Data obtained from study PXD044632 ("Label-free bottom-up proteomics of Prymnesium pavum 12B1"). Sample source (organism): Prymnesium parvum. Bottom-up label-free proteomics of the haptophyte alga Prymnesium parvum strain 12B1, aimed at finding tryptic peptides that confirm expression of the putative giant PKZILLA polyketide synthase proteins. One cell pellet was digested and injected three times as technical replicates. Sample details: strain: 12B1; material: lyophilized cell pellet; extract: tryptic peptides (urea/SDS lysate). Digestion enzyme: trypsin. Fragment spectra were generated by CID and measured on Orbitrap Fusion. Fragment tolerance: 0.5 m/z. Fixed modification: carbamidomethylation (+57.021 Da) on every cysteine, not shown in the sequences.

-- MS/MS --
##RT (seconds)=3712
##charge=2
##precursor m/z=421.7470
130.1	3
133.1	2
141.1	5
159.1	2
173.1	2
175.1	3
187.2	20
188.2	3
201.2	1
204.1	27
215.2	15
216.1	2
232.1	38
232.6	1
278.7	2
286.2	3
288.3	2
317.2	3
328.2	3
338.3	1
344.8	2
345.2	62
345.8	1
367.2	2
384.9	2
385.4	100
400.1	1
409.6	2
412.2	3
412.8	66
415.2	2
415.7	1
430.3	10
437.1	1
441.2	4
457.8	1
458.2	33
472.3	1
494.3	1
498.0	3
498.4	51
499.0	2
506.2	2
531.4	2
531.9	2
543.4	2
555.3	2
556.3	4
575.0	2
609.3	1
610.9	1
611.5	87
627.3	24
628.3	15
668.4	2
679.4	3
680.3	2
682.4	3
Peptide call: CALIPIR [99%]
Modifications: only the fixed ones
Molecular formula: C37H67N11O9S
Monoisotopic mass: 841.4844 Da
Matched intensity: 78%
Bond coverage: 5 of 6
Precursor neutral mass: 841.479 Da
Annotated peaks: 175.1 [y1] | 385.4 [y3] | 498.4 [y4] | 611.5 [y5] | 682.4 [y6] | 232.1 [b2] | 345.2 [b3] | 458.2 [b4] | 215.2 [b2-NH3] | 204.1 [a2] | 317.2 [a3] | 430.3 [a4] | 412.8 [parent-H2O++]